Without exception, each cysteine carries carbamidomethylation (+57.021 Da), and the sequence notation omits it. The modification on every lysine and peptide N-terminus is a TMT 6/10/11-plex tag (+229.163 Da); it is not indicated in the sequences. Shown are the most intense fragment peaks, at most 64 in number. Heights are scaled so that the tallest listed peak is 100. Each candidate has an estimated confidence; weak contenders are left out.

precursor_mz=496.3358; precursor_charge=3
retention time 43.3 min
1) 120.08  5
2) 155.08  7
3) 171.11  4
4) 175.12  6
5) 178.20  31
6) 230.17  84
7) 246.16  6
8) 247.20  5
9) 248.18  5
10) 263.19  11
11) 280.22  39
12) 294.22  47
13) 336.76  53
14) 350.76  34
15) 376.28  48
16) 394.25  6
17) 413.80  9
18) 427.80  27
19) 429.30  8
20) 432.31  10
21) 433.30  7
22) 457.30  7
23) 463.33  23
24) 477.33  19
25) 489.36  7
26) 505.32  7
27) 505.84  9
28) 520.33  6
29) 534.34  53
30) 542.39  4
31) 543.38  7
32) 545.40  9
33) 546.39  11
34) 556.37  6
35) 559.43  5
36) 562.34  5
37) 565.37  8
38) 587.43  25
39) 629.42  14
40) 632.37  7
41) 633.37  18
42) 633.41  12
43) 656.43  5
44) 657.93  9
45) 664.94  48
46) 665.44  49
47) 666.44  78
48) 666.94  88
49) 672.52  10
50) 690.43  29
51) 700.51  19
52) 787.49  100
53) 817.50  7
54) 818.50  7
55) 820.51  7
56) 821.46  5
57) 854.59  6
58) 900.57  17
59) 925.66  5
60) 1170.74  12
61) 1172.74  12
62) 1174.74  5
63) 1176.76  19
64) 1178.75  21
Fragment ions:
376.28 → y1+
477.33 → y2+
534.34 → y3+
633.41 → y4+
690.43 → y5+
787.49 → y6+
394.25 → y6++
900.57 → y7+
587.43 → b1+
294.22 → b1++
700.51 → b2+
350.76 → b2++
854.59 → b4+
427.80 → b4++
505.84 → b6++
556.37 → b7++
559.43 → a1+
672.52 → a2+
230.17 → cleaved tag
Putative peptide: KLPGVGTK (0.99)
Mass error: +0.3 ppm
Bond coverage: 7 of 7
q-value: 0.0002
Measured neutral mass: 1485.986 Da

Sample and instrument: Sampled organism(s): Mus musculus. Proteolytic enzyme: trypsin. Acquisition details: instrument Orbitrap Fusion Lumos, fragmentation HCD.